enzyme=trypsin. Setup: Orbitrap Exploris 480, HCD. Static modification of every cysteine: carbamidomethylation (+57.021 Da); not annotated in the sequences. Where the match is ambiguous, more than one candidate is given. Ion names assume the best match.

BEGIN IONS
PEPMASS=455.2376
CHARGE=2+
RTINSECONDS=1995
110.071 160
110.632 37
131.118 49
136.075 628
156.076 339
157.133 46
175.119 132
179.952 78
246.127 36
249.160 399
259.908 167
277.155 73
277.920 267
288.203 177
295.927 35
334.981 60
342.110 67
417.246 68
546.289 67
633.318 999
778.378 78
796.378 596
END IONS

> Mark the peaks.
y5 633.318
Y immonium 136.075
y6 796.378
a2 249.160
y2 288.203
y1 175.119
y6-H2O 778.378
b2 277.155
y3 417.246
y4 546.289

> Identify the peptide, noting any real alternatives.
1. IYSEELR [99%]

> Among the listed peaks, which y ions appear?
y1, y2, y3, y4, y5 and y6.

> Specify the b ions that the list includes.
b2.

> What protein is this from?
Prelamin-A/C (LMNA, P02545), residues 210 to 216.